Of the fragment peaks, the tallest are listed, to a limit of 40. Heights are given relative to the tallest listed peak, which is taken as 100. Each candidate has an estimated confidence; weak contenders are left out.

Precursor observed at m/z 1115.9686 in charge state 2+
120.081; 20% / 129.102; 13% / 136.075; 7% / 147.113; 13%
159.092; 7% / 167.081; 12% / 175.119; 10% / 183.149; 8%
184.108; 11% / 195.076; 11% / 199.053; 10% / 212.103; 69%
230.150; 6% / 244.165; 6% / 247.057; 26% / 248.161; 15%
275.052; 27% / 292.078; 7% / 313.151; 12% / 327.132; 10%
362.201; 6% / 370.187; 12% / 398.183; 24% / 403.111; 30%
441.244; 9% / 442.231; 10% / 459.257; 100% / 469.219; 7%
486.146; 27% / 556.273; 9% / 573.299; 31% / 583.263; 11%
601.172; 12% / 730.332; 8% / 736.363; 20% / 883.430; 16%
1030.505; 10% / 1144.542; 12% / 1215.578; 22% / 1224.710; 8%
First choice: C[+39.9949]MQTDPNWANFFYNPNTK [moderate]
Matched peaks:
* 147.113 = y1
* 248.161 = y2
* 362.201 = y3
* 459.257 = y4
* 573.299 = y5
* 736.363 = y6
* 883.430 = y7
* 1030.505 = y8
* 1144.542 = y9
* 1215.578 = y10
* 275.052 = b2
* 403.111 = b3
* 129.102 = y1-18
* 230.150 = y2-18
* 441.244 = y4-18
* 442.231 = y4-17
* 556.273 = y5-17
* 486.146 = b4-18
* 601.172 = b5-18
* 247.057 = a2
* 184.108 = internal PN-28
* 212.103 = internal PN
* 313.151 = internal PNT
* 327.132 = internal DPN
* 398.183 = internal PNW
* 469.219 = internal PNWA
* 583.263 = internal PNWAN
* 730.332 = internal PNWANF
* 120.081 = immonium F
* 136.075 = immonium Y
* 159.092 = immonium W

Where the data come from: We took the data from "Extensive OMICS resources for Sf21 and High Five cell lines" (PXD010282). Organisms in this study: Spodoptera frugiperda and Trichoplusia ni. Experimental condition: strain: Sf21; material: cells; extract: tryptic peptides, high pH reversed-phase prefractionated; method: MaxQuant Andromeda peak list, HCD FTMS. Proteolytic enzyme: trypsin. Multiply charged fragments may be listed at their singly charged m/z, since the data were charge-deconvoluted.